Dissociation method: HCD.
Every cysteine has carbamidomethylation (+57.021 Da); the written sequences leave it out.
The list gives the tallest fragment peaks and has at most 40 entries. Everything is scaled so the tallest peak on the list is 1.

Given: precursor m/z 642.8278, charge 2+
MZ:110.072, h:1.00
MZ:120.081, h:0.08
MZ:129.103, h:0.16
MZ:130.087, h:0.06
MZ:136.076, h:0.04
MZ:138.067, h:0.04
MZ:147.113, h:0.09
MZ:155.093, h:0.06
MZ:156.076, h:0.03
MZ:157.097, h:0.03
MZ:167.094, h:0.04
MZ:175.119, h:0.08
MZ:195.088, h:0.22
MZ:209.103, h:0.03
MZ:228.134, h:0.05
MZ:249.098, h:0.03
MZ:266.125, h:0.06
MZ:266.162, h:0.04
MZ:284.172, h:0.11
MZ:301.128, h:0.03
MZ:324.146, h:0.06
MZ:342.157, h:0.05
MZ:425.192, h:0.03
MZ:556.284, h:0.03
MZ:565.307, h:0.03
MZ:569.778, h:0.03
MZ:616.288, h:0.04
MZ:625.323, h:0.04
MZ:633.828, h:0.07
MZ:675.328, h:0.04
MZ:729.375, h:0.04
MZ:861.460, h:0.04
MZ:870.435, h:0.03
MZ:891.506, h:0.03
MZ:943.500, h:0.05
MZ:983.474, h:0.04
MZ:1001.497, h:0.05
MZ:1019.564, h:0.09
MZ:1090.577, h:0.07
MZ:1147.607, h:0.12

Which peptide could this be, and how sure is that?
{"HGFTILNSMHK": "high, 99%"}

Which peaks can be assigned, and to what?
110.072	imm(H)
120.081	imm(F)
129.103	y1-H2O
130.087	y1-NH3
147.113	y1
167.094	a2
195.088	b2
228.134	int LN
266.162	y2-H2O
284.172	y2
324.146	b3-H2O
342.157	b3
425.192	b4-H2O
556.284	b5
569.778	b10²⁺
616.288	y5
633.828	precursor-H2O²⁺
729.375	y6
870.435	b8
943.500	y8
983.474	b9-H2O
1001.497	b9
1090.577	y9
1147.607	y10

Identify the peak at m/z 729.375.
The signal at m/z 729.375 is annotated y6: the last 6 residues (LNSMHK), charge 1+.